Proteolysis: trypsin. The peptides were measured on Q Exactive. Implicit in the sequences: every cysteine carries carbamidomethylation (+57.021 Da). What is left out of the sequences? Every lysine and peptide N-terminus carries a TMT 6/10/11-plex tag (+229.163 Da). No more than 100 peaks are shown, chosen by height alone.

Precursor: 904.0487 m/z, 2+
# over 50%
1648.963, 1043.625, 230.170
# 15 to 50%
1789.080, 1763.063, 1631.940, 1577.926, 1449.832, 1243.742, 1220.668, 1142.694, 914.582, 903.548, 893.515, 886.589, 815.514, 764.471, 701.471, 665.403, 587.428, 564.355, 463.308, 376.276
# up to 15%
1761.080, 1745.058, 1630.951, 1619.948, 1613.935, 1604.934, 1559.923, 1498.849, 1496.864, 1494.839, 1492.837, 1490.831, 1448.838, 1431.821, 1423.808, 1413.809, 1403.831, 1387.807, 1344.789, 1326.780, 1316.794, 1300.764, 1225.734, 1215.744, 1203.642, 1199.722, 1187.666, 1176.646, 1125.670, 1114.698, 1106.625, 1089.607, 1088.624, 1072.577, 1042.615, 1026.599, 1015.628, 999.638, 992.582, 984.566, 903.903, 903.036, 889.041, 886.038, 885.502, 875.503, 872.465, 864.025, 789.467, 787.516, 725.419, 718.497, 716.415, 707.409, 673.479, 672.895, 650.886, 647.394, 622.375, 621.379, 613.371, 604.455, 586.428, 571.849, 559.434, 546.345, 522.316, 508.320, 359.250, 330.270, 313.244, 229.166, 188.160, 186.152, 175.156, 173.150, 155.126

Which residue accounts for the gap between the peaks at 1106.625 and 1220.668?
A residue mass of 114.043, that of asparagine (N), matches the observed gap of 114.043.

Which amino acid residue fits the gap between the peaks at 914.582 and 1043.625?
A gap of 129.043 fits glutamate (E), residue mass 129.043.

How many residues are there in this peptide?
Residue count: 10.

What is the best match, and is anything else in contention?
KNNVEVTTSK
ID confidence: firm
Not ruled out: none

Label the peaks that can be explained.
  376.276 y1
  463.308 y2
  564.355 y3
  665.403 y4
  764.471 y5
  893.515 y6
  992.582 y7
  1106.625 y8
  1220.668 y9
  587.428 b1
  701.471 b2
  815.514 b3
  914.582 b4
  1043.625 b5
  522.316 b5++
  1142.694 b6
  571.849 b6++
  1243.742 b7
  622.375 b7++
  1344.789 b8
  672.895 b8++
  1431.821 b9
  716.415 b9++
  359.250 y1-NH3
  546.345 y3-H2O
  647.394 y4-H2O
  875.503 y6-H2O
  1088.624 y8-H2O
  1089.607 y8-NH3
  1203.642 y9-NH3
  1026.599 b5-NH3
  1125.670 b6-NH3
  1225.734 b7-H2O
  613.371 b7-H2O++
  1326.780 b8-H2O
  1413.809 b9-H2O
  707.409 b9-H2O++
  559.434 a1
  673.479 a2
  787.516 a3
  886.589 a4
  1015.628 a5
  1114.698 a6
  1215.744 a7
  1316.794 a8
  1403.831 a9
  230.170 whole tag